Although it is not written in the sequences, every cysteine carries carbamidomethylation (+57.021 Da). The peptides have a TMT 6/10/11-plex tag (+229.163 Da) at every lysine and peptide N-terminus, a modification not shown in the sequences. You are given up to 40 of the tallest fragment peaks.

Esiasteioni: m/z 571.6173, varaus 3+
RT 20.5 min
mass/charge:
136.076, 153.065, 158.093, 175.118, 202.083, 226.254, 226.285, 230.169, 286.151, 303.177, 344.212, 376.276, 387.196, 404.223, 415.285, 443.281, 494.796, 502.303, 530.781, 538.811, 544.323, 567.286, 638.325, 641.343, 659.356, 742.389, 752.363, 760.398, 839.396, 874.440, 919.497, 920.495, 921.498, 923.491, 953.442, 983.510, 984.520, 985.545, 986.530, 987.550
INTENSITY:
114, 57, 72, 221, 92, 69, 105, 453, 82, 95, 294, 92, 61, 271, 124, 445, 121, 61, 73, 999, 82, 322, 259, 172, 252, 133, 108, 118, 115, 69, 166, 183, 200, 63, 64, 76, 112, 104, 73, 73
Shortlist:
1. NVESTNSNAYTQR, 0.99
Monoisotopic mass: 1711.8328 Da; Cleavages seen: 11 of 12; Protein: Leucine zipper protein 1 (LUZP1, Q86V48); Position in protein: 943-955; Protein's organism: Homo sapiens; Order not shown by the fragments: E3-S4
Fragment ions: 230.169 intact tag; 443.281 b2+; 567.286 y4+; 344.212 b1+; 404.223 y3+; 638.325 y5+; 659.356 b4+; 175.118 y1+; 641.343 b4-H2O+; 742.389 b5-H2O+; 415.285 a2+; 760.398 b5+; 839.396 y7+; 136.076 imm Y; 752.363 y6+; 303.177 y2+; 202.083 internal NS; 286.151 y2-NH3+; 544.323 a3+; 158.093 y1-NH3+; 874.440 b6+; 953.442 y8+; 387.196 y3-NH3+

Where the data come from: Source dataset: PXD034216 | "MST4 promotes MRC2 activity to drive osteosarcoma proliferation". The sample comes from Homo sapiens. Sample details: strain: SaOS-2; material: osteosarcoma cells; tmt mix: MST4 overexpression and empty vector control, three replicates each. Enzymatic digestion was performed using trypsin. Peptides were fragmented with HCD and the spectra were recorded on Orbitrap Fusion.